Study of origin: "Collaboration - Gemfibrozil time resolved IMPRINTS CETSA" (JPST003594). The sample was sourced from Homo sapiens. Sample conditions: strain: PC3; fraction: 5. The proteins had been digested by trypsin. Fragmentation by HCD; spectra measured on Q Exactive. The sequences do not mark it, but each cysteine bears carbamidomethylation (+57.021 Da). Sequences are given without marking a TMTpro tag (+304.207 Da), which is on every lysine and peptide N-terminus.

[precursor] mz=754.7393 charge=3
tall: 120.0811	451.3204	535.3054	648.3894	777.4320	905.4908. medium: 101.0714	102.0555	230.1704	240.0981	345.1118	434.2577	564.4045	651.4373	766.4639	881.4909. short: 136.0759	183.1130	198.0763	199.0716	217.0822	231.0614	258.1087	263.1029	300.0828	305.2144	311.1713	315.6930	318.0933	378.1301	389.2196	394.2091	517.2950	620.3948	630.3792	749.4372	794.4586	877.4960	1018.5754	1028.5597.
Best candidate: ETLEQLSEFN[Deamidated]DSLK
Certainty: 99%
Modifications: deamidation on N10
Theoretical neutral mass: 2261.1924 Da
Intensity explained: 88%
Protein match: Protein LZIC (LZIC, Q8WZA0)
Residues: 48-61
Taxon: Homo sapiens
Order not fixed by the main ion series: S7-E8
Ion assignments: 101.0714 immonium Q | 102.0555 immonium E | 120.0811 immonium F | 199.0716 internal SE-H2O | 217.0822 internal SE | 231.0614 internal N[Deamidated]D | 240.0981 internal EQ-H2O | 258.1087 internal EQ | 263.1029 internal FN[Deamidated] | 300.0828 internal N[Deamidated]DS-H2O | 305.2144 intact tag | 318.0933 internal N[Deamidated]DS | 378.1301 internal FN[Deamidated]D | 434.2577 b1 | 451.3204 y1 | 517.2950 b2-H2O | 535.3054 b2 | 564.4045 y2 | 620.3948 a3 | 630.3792 b3-H2O | 648.3894 b3 | 651.4373 y3 | 749.4372 y4-NH3 | 766.4639 y4 | 777.4320 b4 | 877.4960 a5 | 881.4909 y5 | 905.4908 b5 | 1018.5754 b6 | 1028.5597 y6